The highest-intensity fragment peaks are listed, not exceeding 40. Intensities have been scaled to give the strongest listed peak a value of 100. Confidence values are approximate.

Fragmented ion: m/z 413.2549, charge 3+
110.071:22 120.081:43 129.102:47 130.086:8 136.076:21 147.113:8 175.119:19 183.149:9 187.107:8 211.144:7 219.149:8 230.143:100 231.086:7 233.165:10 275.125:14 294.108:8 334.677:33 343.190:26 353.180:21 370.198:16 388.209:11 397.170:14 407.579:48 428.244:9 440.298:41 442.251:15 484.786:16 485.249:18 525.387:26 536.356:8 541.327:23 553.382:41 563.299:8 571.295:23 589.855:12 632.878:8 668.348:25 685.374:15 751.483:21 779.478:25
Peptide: RLIGLPEGRAR (high, 99%)
Theoretical neutral mass: 1236.7415 Da | Error: +1.1 ppm | Bond coverage: 7 of 10 | Protein: Probable E3 ubiquitin-protein ligase HERC1 (HERC1, Q15751) | Position in protein: 4267-4277 | Order not shown by the fragments: P6-E7, G8-A10
Matched peaks: y1+ (175.119) | int(LP-CO) (183.149) | int(LP) (211.144) | y4++ (230.143) | y6-NH3++ (334.677) | y6++ (343.190) | p-NH3+++ (407.579) | y8++ (428.244) | b4+ (440.298) | y4-NH3+ (442.251) | y9++ (484.786) | a5+ (525.387) | b5-NH3+ (536.356) | y10++ (541.327) | b5+ (553.382) | y5-NH3+ (571.295) | y6-NH3+ (668.348) | y6+ (685.374) | a7+ (751.483) | b7+ (779.478)

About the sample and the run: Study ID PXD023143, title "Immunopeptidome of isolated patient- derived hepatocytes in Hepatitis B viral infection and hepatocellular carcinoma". The analysed material came from Homo sapiens. Sample details: extract: HLA-I bound peptides (immunoprecipitation). No enzymatic digestion preceded the measurement of these peptides. Instrument: Orbitrap Fusion Lumos, HCD.